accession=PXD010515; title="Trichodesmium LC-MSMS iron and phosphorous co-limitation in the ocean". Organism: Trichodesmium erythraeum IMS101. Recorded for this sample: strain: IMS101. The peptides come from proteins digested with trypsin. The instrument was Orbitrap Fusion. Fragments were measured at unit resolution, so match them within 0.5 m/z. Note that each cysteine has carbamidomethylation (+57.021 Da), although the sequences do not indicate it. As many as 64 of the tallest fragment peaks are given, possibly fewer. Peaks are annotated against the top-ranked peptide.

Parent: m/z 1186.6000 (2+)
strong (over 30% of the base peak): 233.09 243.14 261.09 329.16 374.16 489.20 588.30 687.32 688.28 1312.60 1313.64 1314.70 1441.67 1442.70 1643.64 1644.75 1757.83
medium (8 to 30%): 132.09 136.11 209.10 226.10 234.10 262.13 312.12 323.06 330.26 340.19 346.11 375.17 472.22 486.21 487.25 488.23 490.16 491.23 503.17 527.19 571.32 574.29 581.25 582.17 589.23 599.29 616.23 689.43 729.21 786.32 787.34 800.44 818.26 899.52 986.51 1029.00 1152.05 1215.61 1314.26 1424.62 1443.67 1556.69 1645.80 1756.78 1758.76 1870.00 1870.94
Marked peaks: Y immonium (136.11), b2-NH3 (226.10), b2 (243.14), a3 or y3-NH3 (312.12), b3-NH3 (323.06), y3 (329.16), b3 (340.19), y4-NH3 (472.22), b4-NH3 (486.21), y4 (489.20), y4 13C (490.16), b4 (503.17), y5 (588.30), y5 13C (589.23), b5-NH3 or y11-H2O²⁺ (599.29), b5 (616.23), y6 (687.32), y6 13C (688.28), b6 (729.21), y7 (786.32), y7 13C (787.34), y8 (899.52), y9 (986.51), y11 (1215.61), y12 (1312.60), y13-NH3 (1424.62), y13 (1441.67), y13 13C (1442.70), y14 (1556.69), y15 (1643.64), y15 13C (1644.75), y16 (1756.78), y16 13C (1757.83), y17 (1870.00), y17 13C (1870.94)
Suggested sequence: NQPYILSDEPTQSLVVVCPGR
Probability: 0.99
Next best: none found
Elemental formula: C103H166N28O34S
Theoretical neutral mass: 2371.1842 Da
Matched intensity: 57%
Cleavages seen: 16 of 20
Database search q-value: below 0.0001
Protein's organism: Trichodesmium erythraeum
Precursor neutral mass: 2371.185 Da
Residues the ladder does not order: N1-Q2, T11-Q12, P19-R21